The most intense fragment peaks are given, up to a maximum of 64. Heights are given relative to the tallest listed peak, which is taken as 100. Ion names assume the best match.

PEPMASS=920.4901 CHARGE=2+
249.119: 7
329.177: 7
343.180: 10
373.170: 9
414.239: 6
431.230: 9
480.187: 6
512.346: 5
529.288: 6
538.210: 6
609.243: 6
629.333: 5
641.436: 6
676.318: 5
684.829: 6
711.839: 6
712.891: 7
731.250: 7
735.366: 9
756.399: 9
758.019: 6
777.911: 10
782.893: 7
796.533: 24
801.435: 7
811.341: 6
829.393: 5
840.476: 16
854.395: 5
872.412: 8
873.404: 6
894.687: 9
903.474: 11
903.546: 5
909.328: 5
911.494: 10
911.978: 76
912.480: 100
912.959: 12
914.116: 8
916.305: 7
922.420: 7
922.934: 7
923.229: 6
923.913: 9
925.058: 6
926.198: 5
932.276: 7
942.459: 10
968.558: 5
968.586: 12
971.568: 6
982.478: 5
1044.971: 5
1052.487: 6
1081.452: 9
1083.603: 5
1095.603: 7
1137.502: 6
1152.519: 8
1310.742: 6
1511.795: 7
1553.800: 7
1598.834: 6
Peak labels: 796.53 [y7+] | 968.59 [y9+ +GD] | 1083.60 [y10+ +D] | 1310.74 [y12+ +VQ] | 712.89 [y13++ +N] | 1511.80 [y14+ +S] | 756.40 [y14++] | 1598.83 [y15+ +S] | 329.18 [b3+ +QLS] | 629.33 [b6+ +SNV] | 872.41 [b8+ +QD] | 854.40 [b8-H2O+] | 911.49 [precursor-H2O++] | 911.98 [precursor-NH3++] | 912.48 [precursor-NH3++ isotope]
Likeliest peptide: QLSSNVQDGDRPLGILK
Estimated probability: 99%
Not ruled out: none close
Mods: none
Elemental formula: C78H134N24O27
Calculated monoisotopic mass: 1838.9850 Da
Share of listed intensity explained: 45%
Cleavages seen: 8 of 16
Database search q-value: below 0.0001
Neutral mass: 1838.966 Da

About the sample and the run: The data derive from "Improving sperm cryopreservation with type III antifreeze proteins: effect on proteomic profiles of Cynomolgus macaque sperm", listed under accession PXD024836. Washed sperm were sonicated in lysis buffer, and protein was quantified by BCA and digested with trypsin. Peptides were separated on a 25 cm C18 column with a nanoElute UHPLC and analysed label-free on a timsTOF Pro in PASEF mode. Conditions of this sample: organism: Macaca fascicularis; material: sperm. The digest was prepared with trypsin. The data come from timsTOF Pro.